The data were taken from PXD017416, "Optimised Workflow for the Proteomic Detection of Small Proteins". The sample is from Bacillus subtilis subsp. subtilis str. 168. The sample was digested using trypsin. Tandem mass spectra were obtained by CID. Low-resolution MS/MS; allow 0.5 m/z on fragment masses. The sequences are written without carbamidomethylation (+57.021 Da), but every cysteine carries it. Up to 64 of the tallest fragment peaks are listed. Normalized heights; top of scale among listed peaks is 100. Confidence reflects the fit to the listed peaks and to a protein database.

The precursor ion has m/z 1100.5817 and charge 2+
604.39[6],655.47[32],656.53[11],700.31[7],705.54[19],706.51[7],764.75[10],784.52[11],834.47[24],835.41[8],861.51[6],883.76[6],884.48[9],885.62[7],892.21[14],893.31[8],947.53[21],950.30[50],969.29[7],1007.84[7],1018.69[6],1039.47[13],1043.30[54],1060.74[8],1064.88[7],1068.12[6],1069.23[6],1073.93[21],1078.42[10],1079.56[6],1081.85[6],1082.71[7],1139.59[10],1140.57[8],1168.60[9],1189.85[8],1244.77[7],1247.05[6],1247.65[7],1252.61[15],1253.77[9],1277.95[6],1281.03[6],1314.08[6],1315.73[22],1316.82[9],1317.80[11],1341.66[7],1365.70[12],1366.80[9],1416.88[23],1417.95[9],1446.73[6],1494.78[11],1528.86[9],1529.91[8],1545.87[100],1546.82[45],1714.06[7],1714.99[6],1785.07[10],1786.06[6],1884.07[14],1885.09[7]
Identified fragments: b_14 at 1545.87, y_20^2+ at 1043.30, y_18^2+ at 950.30, b_14 isotope at 1546.82, y_7 at 655.47, y_13 at 1416.88, b_12 at 1315.73, b_18 at 1884.07, y_12 at 1317.80, y_7 isotope at 656.53, b_8 or y_8 at 784.52, b_17 at 1785.07, b_14-17 at 1528.86, y_13 isotope at 1417.95, b_12 isotope at 1316.82, b_11 at 1168.60, y_14 at 1529.91, y_9 at 885.62, b_18 isotope at 1885.09, b_16 at 1714.06, y_19^2+ at 1007.84, b_16 isotope at 1714.99, b_17 isotope at 1786.06
Likeliest peptide: DADAAVQIVREFTEPAAVAVK
ID confidence: high, 99%
PTMs: none
Elemental formula: C97H158N26O32
Precursor mass error: -2.1 ppm
Bond coverage: 12 of 20
Species: Bacillus subtilis